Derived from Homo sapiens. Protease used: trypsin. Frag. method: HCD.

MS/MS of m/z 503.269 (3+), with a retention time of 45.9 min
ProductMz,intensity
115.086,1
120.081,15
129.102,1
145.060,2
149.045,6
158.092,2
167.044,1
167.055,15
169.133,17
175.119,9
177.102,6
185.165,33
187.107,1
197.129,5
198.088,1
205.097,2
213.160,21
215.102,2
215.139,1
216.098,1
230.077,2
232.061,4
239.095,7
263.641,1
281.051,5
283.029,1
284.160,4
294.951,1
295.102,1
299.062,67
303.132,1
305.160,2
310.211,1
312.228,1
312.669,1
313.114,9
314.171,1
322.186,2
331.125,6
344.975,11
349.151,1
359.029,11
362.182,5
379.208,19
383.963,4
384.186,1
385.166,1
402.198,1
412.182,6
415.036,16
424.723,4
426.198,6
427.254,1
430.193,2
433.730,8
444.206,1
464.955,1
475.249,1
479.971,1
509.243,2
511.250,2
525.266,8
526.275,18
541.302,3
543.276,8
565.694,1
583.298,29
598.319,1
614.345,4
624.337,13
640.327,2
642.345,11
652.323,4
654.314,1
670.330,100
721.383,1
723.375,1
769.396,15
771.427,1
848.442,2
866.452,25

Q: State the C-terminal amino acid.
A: R = arginine.

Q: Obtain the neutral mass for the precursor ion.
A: Taking the proton mass 1.00728 off the m/z and then multiplying by 3 gives 1506.785 Da.

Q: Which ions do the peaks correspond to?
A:
mz,ion
175.119,y1 +R
322.186,y2 +F
379.208,y3 +G
526.275,y4 +F
263.641,y4^2
583.298,y5 +G
670.330,y6 +S
769.396,y7 +V
866.452,y8 +P
433.730,y8^2
213.160,b2 +LV
312.228,b3 +V
427.254,b4 +D
541.302,b6 +GG
642.345,b7 +T
158.092,y1-17
305.160,y2-17
362.182,y3-17
652.323,y6-18
848.442,y8-18
424.723,y8-18^2
475.249,y9-18^2
624.337,b7-18
721.383,b8-18
185.165,a2
145.060,int SG
169.133,int PV-28
177.102,int GF-28
187.107,int VS
197.129,int PV
198.088,int GGT-18
205.097,int GF
215.102,int VD
216.098,int GGT
230.077,int DGG
284.160,int PVS
314.171,int VVD
331.125,int DGGT
349.151,int SGFG
120.081,F immonium

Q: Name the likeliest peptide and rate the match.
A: LVVDGGTPVSGFGFR
Chance of being right: 99%
Competing matches: none close

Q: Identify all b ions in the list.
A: b2, b3, b4, b6 and b7.